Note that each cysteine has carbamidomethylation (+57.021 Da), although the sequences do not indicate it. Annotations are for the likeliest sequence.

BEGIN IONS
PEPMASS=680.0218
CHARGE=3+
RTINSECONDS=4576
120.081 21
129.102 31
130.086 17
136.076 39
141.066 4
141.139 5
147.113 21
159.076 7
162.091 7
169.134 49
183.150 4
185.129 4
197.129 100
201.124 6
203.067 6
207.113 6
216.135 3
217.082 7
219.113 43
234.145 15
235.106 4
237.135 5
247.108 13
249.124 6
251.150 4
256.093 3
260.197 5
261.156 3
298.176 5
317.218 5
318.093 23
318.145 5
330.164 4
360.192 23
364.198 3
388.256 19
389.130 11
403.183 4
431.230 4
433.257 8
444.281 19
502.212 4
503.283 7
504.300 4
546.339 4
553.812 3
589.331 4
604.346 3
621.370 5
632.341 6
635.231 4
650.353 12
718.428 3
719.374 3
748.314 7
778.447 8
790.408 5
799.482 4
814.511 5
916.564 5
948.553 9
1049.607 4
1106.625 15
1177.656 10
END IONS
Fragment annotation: y1 +K = 147.113, y2 +L = 260.197, y3 +G = 317.218, y4 +A = 388.256, y5 +D = 503.283, y6 +F = 650.353, y7 +K = 778.447, y9 +GL = 948.553, y10 +T = 1049.607, y11 +G = 1106.625, y11^2 = 553.812, y12 +A = 1177.656, y12^2 = 589.331, b2 +(+26)-LG = 197.129, b3 +Y = 360.192, b4 +A = 431.230, b7 +SDD = 748.314, y1-18 = 129.102, y1-17 = 130.086, y6-18 = 632.341, a2 = 169.134, internal AS-18 = 141.066, internal AS = 159.076, internal LA = 185.129, internal SD = 203.067, internal YA-28 = 207.113, internal YA = 235.106, internal SDD = 318.093, internal ASDD = 389.130, immonium F = 120.081, immonium Y = 136.076
Suggested sequence: (+26)-LGYASDDLAGTGLKFDAGLK (confidence 90%)
Theoretical neutral mass: 2037.0419 Da
Precursor error: +0.8 ppm
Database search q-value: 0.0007
Taxon: Treponema denticola
Neutral mass: 2037.044 Da
Order taken from the database: L1-G2, S5-D7, G12-L13

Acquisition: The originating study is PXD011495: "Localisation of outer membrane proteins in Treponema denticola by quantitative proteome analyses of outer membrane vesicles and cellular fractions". The sample was taken from Treponema denticola ATCC 35405. Recorded for this sample: strain: ATCC 35405. Enzyme used for proteolysis: trypsin. These are HCD spectra acquired on Q Exactive.